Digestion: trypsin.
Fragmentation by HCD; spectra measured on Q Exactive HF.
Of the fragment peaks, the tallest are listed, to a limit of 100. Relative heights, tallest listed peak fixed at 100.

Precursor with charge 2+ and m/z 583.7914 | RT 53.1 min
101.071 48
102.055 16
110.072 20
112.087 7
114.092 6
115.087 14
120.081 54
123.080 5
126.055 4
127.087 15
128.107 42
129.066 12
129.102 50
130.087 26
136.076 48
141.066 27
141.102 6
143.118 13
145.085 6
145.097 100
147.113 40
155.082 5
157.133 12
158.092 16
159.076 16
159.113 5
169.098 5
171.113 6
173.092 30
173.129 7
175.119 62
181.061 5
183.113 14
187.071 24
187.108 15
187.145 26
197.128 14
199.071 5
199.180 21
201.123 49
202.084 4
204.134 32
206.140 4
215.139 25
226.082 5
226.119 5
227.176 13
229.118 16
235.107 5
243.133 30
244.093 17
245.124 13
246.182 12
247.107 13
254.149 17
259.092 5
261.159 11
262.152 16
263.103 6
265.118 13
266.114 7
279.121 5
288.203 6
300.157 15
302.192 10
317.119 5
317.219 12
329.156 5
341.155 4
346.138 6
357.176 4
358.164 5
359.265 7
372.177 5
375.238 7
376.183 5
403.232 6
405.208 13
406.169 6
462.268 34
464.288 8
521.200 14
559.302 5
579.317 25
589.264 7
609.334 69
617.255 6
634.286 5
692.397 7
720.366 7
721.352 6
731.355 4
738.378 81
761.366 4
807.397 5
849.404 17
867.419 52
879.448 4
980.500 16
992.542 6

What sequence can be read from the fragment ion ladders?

The neutral mass of the precursor (m/z 583.7914, 2+) is 1165.568 Da.

We read the y series from the C-terminus, starting from water plus a proton (19.018):
y1 175.119: +156.101 = R
y2 262.152: +87.033 = S
y3 375.238: +113.086 = L/I
y4 462.268: +87.030 = S
y5 609.334: +147.066 = F
y6 738.378: +129.044 = E
y7 867.419: +129.041 = E
y8 980.500: +113.081 = L/I
The last y ion falls 186.08 short of MH+, which corresponds to a gap (could be W, or A + D, or E + G, in either order)

From the N-terminus, the b series, with one proton (1.007) as its origin:
b 187.071: +186.064 = a gap (could be W, or A + D, or E + G, in either order)
b 300.157: +113.086 = L/I

These singly charged ions give only part of the sequence: [186.064]LEEFSLSR. Any L could be I.

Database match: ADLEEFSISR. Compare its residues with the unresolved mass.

AD accounts for the 186.064 gap (calc. 186.064).
Its calculated mass is 1165.562 Da, and the precursor gives 1165.568.

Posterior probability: 90%
Peak identities:
- imm. E, 102.06
- imm. R-NH3, 112.09
- imm. F, 120.08
- y1-NH3, 158.09
- a2, 159.08
- y1, 175.12
- b2, 187.07
- y2-NH3, 245.12
- y2, 262.15
- b3, 300.16
- internal DLE, 358.16
- internal LEE, 372.18
- y3, 375.24
- y4, 462.27
- y5, 609.33
- y6-H2O, 720.37
- y6-NH3, 721.35
- y6, 738.38
- y7-H2O, 849.40
- y7, 867.42
- y8, 980.50